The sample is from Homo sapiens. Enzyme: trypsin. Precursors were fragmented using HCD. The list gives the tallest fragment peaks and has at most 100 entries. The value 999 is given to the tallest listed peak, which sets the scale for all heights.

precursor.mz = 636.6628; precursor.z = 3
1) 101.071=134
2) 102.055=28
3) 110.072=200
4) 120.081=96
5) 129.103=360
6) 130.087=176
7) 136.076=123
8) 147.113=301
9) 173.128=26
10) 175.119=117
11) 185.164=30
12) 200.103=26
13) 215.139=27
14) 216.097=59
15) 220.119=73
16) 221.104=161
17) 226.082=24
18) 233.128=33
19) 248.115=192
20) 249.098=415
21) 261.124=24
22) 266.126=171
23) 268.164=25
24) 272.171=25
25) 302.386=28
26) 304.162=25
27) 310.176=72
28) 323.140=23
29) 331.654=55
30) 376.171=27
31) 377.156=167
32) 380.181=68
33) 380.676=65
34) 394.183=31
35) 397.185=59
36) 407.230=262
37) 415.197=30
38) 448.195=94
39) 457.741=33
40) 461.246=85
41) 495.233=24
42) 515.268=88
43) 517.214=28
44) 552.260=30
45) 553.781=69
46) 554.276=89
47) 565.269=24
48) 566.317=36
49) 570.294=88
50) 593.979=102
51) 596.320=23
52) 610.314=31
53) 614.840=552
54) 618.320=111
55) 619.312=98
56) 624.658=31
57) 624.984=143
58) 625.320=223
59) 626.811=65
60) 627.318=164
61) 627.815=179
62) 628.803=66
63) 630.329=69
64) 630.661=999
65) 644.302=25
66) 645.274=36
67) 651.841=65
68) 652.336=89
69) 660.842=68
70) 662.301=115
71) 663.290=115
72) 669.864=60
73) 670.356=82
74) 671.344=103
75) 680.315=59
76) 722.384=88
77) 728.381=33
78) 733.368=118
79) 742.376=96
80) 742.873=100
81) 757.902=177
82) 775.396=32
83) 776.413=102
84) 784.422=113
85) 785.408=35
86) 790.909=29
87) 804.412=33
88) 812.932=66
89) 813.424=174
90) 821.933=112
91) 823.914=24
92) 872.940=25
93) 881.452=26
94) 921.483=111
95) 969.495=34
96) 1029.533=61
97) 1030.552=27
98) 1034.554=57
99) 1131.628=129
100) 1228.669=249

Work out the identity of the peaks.
147.113 y1 +K; 310.176 y2 +Y; 407.230 y3 +P; 570.294 y4 +Y; 671.344 y5 +T; 784.422 y6 +L; 921.483 y7 +H; 461.246 y7++; 1034.554 y8 +L; 1131.628 y9 +P; 566.317 y9++; 1228.669 y10 +P; 614.840 y10++; 722.384 y12++ +SQ; 757.902 y13++ +A; 821.933 y14++ +Q; 593.979 y15+++ +H; 266.126 b2 +QH; 394.183 b3 +Q; 552.260 b5 +AS; 680.315 b6 +Q; 881.452 b15++; 129.103 y1-H2O; 130.087 y1-NH3; 669.864 y11-H2O++; 670.356 y11-NH3++; 812.932 y14-H2O++; 813.424 y14-NH3++; 248.115 b2-H2O; 249.098 b2-NH3; 376.171 b3-H2O; 377.156 b3-NH3; 448.195 b4-NH3; 662.301 b6-H2O; 663.290 b6-NH3; 331.654 b6-H2O++; 380.181 b7-H2O++; 380.676 b7-NH3++; 969.495 b9-H2O; 553.781 b10-H2O++; 554.276 b10-NH3++; 610.314 b11-H2O++; 660.842 b12-H2O++; 742.376 b13-H2O++; 742.873 b13-NH3++; 790.909 b14-H2O++; 872.940 b15-NH3++; 101.071 a1; 630.661 precursor-H2O+++; 200.103 int(QA); 215.139 int(LT); 216.097 int(SQ); 233.128 int(YP-CO); 261.124 int(YP); 415.197 int(QASQ); 110.072 H immonium; 136.076 Y immonium

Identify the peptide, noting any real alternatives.
QHQASQPPLHLTYPYK (99%)